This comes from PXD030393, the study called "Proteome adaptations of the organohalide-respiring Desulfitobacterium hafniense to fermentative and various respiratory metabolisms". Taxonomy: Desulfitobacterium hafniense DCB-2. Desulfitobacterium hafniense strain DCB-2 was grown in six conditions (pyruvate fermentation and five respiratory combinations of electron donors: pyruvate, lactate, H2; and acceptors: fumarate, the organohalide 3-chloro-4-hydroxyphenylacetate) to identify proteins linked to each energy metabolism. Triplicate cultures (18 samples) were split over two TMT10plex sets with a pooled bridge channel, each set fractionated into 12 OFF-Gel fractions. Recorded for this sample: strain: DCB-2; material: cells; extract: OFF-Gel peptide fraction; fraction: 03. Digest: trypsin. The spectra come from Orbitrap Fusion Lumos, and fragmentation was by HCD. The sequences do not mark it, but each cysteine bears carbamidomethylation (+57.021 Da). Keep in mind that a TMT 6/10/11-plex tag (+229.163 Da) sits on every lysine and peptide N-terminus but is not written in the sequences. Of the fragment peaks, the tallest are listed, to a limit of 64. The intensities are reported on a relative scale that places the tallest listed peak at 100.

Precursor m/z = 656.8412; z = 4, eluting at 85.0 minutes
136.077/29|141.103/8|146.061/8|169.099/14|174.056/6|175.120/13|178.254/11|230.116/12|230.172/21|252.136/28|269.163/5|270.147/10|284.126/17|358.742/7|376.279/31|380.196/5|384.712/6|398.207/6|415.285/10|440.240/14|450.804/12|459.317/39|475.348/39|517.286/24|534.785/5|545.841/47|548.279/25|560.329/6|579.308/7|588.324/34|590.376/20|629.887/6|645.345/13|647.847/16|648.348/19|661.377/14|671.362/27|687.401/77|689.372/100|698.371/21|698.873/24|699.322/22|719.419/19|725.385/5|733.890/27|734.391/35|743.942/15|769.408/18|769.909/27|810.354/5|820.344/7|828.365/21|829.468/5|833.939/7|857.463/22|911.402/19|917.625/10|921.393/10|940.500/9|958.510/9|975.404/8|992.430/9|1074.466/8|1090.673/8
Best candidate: KELAW(kyn)PADLYM(ox)EGSDQHR
Estimated confidence: 90%
Modified residues: oxidation to kynurenine on W5 and oxidation on M11
Elemental formula: C109[13C]8H180N28[15N]2O36S
Intensity explained: 31%
Backbone bonds with an ion: 12 of 17
From protein: Isoleucine--tRNA ligase (ileS, B8FT35)
Location: 542-559
Organism: Desulfitobacterium hafniense
Measured neutral mass: 2623.336 Da
What each peak is: Imm-Y at 136.08, y1 at 175.12, whole tag at 230.17, int PAD at 284.13, b2++ at 358.74, b3++ at 415.29, y3 at 440.24, b4++ at 450.80, b5++ at 545.84, b7++ at 629.89, b8++ at 687.40, y6 at 699.32, b9++ at 743.94, y7-H2O at 810.35, y7 at 828.37, y8-CH4SO at 911.40, y8 at 975.40, y9-CH4SO at 1074.47, b5 at 1090.67